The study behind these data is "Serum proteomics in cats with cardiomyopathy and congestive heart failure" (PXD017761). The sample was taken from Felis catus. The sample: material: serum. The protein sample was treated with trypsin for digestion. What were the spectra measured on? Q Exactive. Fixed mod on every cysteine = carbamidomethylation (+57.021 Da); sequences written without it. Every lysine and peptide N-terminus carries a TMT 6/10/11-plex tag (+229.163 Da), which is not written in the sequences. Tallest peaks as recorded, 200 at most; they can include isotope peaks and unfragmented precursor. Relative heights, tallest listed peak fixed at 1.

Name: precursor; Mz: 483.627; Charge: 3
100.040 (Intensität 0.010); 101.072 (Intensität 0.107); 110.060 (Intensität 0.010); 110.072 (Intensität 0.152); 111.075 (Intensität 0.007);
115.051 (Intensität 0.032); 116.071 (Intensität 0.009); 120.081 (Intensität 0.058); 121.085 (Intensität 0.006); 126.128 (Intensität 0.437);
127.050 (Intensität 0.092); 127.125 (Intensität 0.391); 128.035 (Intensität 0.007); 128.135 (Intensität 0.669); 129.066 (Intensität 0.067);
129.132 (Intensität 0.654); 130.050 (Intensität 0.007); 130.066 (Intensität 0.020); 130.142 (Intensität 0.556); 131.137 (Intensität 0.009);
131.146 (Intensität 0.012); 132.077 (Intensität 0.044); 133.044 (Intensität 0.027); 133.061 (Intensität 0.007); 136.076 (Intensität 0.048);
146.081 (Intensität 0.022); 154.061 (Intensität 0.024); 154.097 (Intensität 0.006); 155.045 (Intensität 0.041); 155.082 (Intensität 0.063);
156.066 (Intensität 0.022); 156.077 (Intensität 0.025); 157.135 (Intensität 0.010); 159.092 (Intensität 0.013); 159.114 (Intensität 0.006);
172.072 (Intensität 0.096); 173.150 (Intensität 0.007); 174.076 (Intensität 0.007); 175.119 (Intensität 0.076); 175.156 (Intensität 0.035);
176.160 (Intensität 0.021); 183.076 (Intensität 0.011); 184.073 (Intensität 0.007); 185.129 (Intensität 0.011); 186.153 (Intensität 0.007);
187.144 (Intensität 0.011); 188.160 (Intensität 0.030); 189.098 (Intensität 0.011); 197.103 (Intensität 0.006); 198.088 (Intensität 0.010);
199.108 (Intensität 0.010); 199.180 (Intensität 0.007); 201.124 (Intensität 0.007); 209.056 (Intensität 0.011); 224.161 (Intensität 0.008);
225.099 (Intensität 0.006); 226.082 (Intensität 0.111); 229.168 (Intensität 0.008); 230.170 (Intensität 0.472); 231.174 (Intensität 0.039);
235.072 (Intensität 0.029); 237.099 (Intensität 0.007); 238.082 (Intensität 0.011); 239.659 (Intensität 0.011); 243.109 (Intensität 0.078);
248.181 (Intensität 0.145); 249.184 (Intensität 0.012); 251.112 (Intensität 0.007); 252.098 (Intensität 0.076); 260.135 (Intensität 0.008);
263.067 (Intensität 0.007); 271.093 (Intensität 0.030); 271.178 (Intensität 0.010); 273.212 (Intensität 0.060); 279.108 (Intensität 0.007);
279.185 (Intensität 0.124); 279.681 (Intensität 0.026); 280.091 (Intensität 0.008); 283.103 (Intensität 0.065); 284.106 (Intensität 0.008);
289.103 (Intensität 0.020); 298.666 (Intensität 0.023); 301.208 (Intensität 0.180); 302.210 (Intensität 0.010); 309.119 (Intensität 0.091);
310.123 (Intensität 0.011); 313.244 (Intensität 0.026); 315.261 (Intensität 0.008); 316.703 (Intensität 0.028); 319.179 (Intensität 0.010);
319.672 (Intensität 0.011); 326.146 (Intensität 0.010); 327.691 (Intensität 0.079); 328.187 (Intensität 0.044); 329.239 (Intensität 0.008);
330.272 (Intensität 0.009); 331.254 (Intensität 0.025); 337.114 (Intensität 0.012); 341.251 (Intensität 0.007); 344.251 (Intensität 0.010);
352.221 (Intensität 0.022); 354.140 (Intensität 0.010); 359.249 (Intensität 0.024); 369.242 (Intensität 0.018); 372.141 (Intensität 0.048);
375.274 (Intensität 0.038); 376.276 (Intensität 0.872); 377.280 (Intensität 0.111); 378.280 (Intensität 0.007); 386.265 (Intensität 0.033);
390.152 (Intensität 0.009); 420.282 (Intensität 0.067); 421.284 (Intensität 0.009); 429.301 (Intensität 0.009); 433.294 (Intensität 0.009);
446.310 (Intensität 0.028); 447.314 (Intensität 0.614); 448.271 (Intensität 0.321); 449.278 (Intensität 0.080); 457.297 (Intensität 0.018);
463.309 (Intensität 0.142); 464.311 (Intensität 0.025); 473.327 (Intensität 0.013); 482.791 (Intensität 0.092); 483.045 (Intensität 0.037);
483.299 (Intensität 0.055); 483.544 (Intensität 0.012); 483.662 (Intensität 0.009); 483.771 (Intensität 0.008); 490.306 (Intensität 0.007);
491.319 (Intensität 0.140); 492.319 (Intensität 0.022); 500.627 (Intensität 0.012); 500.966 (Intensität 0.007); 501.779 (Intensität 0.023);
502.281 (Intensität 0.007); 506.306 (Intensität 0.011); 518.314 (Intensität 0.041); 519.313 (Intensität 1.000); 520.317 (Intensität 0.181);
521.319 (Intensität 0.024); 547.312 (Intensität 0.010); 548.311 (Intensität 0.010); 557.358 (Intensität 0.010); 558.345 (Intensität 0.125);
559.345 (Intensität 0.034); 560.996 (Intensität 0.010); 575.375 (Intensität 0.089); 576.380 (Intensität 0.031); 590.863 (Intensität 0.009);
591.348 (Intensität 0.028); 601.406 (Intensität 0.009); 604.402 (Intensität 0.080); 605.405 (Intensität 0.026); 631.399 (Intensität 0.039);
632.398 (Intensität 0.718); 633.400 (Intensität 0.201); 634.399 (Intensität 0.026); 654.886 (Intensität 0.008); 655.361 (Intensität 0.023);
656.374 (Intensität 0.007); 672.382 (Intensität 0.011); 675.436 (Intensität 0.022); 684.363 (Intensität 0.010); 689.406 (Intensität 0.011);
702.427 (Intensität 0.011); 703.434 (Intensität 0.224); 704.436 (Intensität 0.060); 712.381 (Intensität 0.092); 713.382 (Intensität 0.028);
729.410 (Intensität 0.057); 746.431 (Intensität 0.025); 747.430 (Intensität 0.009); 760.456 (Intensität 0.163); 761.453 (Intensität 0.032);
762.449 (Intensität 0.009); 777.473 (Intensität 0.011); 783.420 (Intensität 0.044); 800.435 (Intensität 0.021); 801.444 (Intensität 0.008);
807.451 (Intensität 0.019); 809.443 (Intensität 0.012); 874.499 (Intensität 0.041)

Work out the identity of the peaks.
y1 +K = 376.276, y2 +A = 447.314, y2++ = 224.161, y3 +Q = 575.375, y5 +GN = 746.431, b1 +A = 301.208, b3 +FA = 519.313, b4 +L = 632.398, b5 +A = 703.434, b6 +G = 760.456, b7 +N = 874.499, y1-NH3 = 359.249, y2-H2O = 429.301, y3-H2O = 557.358, y3-NH3 = 558.345, y4-NH3 = 672.382, y5-NH3 = 729.410, a1 = 273.212, a2 = 420.282, a3 = 491.319, a4 = 604.402, a5 = 675.436, AG internal = 129.066, AL-CO internal = 157.135, GN internal = 172.072, AL internal = 185.129, NQ internal = 243.109, imm. Q = 101.072, imm. F = 120.081, whole tag = 230.170, tag reporter = 126.128, tag reporter = 127.125, tag reporter = 128.135, tag reporter = 129.132, tag reporter = 130.142, tag reporter = 131.137, tag reporter = 131.146, imm. F M+1 = 121.085, whole tag M+1 = 231.174, b1 M+1 = 302.210, y1 M+1 = 377.280, y1 M+2 = 378.280, a2 M+1 = 421.284, a3 M+1 = 492.319, b3 M+1 = 520.317, b3 M+2 = 521.319, y3-NH3 M+1 = 559.345, y3 M+1 = 576.380, a4 M+1 = 605.405, b4 M+1 = 633.400, b4 M+2 = 634.399, b5 M+1 = 704.436, y5 M+1 = 747.430, b6 M+1 = 761.453, b6 M+2 = 762.449

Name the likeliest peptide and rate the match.
AFALAGNQAK
Est. probability: 99%
Runners-up: none found

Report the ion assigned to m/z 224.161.
m/z 224.161: y2++, the last 2 residues (AK), charge 2+.

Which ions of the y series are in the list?
y1, y2, y3 and y5.

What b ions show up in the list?
b1, b3, b4, b5, b6 and b7.